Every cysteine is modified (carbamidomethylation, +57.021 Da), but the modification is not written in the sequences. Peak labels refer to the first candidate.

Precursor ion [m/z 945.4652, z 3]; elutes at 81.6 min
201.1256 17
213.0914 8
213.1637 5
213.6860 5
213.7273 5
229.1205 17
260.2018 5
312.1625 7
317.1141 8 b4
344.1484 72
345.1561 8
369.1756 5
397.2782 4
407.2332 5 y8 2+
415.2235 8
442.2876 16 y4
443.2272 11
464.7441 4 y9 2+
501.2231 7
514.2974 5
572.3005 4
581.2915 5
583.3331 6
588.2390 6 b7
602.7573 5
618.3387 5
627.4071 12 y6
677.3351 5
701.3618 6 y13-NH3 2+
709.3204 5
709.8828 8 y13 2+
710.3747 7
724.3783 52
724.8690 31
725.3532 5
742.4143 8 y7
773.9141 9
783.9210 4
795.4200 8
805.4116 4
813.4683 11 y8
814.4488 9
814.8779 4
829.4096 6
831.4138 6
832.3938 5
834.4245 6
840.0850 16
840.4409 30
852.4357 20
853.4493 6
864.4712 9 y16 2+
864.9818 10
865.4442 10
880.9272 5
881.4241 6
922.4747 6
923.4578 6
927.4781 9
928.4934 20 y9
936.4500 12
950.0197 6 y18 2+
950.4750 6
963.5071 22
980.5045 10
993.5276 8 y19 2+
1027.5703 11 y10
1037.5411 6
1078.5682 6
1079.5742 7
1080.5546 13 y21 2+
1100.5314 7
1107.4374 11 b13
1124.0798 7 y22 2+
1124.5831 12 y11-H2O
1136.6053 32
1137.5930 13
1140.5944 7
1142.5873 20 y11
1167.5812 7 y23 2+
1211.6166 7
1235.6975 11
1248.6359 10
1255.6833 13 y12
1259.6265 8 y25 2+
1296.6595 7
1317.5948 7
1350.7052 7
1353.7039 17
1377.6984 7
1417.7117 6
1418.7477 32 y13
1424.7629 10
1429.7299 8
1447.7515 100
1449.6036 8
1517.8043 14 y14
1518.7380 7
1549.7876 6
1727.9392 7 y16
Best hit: GSGDPSSSSSSGNPLVYLDVDAN(+0.98)GKPLGR
Confidence: fairly high
PTMs: deamidation on N23; Monoisotopic mass: 2833.3366 Da; Precursor error: +13.1 ppm; Explained intensity: 25%; Bonds covered: 17 of 28; Protein match: Peptidyl-prolyl cis-trans isomerase F, mitochondrial (PPIF, P30405); Position in protein: 33-61; Protein's organism: Homo sapiens; Stretches of unproven order: G1-D4, P5-S6, G12-N13, P14-L15, G24-K25, P26-R29

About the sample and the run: Sampled organism(s): Homo sapiens. Conditions of this sample: strain: HK-2; material: cells. Proteolysis: trypsin. Fragment spectra were generated by HCD and measured on Q Exactive.